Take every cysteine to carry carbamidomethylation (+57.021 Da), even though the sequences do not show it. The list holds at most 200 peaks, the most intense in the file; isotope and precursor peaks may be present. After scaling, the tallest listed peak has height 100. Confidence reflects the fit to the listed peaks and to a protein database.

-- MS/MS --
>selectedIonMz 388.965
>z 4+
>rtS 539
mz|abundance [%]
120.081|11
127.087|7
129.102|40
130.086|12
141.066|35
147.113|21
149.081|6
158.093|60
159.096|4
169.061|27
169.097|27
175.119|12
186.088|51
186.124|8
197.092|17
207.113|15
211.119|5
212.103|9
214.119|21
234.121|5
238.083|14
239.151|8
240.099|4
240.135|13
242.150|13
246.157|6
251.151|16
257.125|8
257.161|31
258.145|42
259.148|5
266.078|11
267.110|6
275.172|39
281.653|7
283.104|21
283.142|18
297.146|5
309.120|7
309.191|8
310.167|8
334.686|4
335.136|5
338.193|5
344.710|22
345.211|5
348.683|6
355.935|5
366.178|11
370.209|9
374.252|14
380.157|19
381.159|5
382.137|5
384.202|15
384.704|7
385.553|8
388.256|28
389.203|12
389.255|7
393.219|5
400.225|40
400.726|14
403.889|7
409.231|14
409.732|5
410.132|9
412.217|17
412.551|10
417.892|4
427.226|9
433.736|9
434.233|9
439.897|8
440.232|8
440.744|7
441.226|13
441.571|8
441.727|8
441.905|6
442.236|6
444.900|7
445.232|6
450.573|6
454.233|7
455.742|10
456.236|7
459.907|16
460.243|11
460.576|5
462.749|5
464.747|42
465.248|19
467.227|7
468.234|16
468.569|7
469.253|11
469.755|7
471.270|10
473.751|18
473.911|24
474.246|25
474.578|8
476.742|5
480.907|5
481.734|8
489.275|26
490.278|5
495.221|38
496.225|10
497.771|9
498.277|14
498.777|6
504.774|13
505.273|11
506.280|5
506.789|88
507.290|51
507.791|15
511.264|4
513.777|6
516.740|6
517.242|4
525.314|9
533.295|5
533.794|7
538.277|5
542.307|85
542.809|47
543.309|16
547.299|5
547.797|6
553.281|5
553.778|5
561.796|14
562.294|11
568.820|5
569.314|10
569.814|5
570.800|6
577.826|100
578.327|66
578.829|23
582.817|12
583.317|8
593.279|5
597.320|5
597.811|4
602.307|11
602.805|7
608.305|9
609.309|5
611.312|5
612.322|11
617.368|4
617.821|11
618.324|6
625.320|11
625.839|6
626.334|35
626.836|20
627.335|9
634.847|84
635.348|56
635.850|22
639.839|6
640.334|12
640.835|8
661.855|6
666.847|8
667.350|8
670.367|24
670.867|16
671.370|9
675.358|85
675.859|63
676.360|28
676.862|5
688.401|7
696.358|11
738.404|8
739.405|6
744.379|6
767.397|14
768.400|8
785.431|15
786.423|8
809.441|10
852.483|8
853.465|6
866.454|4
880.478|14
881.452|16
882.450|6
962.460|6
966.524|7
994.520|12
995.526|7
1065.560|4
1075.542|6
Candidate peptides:
#1 VNANAAARPYHIQK	99%
Modified residues: none
Elemental formula: C68H109N23O19
Cleavages seen: 10 of 13
From protein: Long-chain-fatty-acid--CoA ligase ACSBG1 (Acsbg1, Q99PU5)
Residues: 665-678
Taxon: Mus musculus
Order taken from the database: V1-N2, P9-Y10, H11-I12
Identified fragments:
m/z 129.10: y1-H2O
m/z 130.09: y1-NH3
m/z 147.11: y1
m/z 186.12: a2
m/z 197.09: b2-NH3
m/z 214.12: b2
m/z 257.13: internal ANA
m/z 257.16: a3
m/z 258.15: y2-NH3
m/z 259.15: y2-NH3+i
m/z 275.17: y2
m/z 338.19: y8^3
m/z 385.55: y10^3
m/z 393.22: y6^2
m/z 471.27: y7^2
m/z 498.28: y8-NH3^2
m/z 498.78: y8-NH3^2+i
m/z 506.79: y8^2
m/z 507.29: y8^2+i
m/z 507.79: y8^2+2i
m/z 511.26: internal PYHI
m/z 525.31: y4
m/z 533.79: y9-NH3^2
m/z 542.31: y9^2
m/z 542.81: y9^2+i
m/z 543.31: y9^2+2i
m/z 569.31: y10-NH3^2
m/z 569.81: y10-NH3^2+i
m/z 577.83: y10^2
m/z 578.33: y10^2+i
m/z 578.83: y10^2+2i
m/z 626.33: y11-NH3^2
m/z 626.84: y11-NH3^2+i
m/z 627.34: y11-NH3^2+2i
m/z 634.85: y11^2
m/z 635.35: y11^2+i
m/z 635.85: y11^2+2i
m/z 639.84: b12^2
m/z 661.86: y12-NH3^2
m/z 670.37: y12^2
m/z 670.87: y12^2+i
m/z 671.37: y12^2+2i
m/z 785.43: y6

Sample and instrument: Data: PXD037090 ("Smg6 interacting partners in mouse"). The biological material was derived from Mus musculus. The sample: material: chromatoid body from testis; genotype: Smg6 germ-cell conditional knockout (Ngn3-Cre); extract: DDX4 immunoprecipitation (chromatoid body isolation). The digest was prepared with trypsin. Spectra were recorded on LTQ Orbitrap Elite using HCD fragmentation.